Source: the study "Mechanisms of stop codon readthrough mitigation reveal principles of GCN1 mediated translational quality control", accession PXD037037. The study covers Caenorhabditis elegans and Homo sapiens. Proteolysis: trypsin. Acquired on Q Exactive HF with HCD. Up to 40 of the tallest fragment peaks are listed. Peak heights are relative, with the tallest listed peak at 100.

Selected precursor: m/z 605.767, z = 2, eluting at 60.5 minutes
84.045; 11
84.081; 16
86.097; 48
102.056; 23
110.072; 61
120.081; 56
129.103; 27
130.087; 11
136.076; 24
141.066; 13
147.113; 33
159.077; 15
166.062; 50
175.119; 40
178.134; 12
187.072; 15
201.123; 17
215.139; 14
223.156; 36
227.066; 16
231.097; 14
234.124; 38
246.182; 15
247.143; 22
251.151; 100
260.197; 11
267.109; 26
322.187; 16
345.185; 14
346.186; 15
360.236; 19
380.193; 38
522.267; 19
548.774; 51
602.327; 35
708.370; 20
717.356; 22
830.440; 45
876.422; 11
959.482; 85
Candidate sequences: {"EDEESVAEFR": "90%"}
Monoisotopic mass: 1209.5150 Da
Bonds covered: 4 of 9
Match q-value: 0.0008
Neutral mass: 1209.519 Da
Stretches of unproven order: E1-E4, S5-V6, A7-E8
Ions assigned: 120.081 = immonium F; 175.119 = y1; 102.056 = a1; 708.370 = y6; 522.267 = y4; 227.066 = b2-H2O; 322.187 = y2; 84.045 = immonium E-H2O
Another precursor seems to contribute: LHELDLENAR, charge 2, m/z 605.32; its peaks: 251.151 = b2; 380.193 = b3; 602.327 = y5; 717.356 = y6; 830.440 = y7; 959.482 = y8